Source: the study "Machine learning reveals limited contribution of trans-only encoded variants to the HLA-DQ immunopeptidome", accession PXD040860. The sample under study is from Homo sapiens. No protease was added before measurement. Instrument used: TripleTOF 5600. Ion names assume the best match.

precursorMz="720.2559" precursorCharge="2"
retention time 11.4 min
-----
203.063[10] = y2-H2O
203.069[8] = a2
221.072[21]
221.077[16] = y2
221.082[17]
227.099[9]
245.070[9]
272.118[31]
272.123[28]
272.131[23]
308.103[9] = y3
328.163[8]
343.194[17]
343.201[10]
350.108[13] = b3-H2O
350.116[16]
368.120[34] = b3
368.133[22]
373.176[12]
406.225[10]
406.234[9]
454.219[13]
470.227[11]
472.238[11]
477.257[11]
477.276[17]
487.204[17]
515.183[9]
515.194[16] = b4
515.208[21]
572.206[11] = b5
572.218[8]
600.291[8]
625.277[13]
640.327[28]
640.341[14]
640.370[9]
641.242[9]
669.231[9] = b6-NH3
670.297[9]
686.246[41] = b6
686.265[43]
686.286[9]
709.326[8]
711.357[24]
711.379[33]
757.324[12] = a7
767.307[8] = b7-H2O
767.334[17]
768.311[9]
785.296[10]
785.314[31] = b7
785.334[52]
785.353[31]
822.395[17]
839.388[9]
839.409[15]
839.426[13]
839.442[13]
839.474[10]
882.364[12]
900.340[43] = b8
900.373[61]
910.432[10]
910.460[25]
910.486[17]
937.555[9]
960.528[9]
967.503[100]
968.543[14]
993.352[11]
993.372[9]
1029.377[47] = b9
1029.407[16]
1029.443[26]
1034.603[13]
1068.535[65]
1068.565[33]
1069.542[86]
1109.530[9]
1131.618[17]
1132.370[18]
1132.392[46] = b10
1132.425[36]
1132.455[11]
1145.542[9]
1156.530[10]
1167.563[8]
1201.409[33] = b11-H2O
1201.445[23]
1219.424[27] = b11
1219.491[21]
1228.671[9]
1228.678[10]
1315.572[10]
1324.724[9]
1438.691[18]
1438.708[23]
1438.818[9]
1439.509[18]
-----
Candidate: DDHFGNVDECSSD (almost certain, 99%)
Elemental formula: C56H78N16O27S
Calculated mass: 1438.4943 Da
Error: +2.0 ppm
Share of listed intensity explained: 21%
Bond coverage: 9 of 12
Protein's organism: Homo sapiens
Precursor neutral mass: 1438.497 Da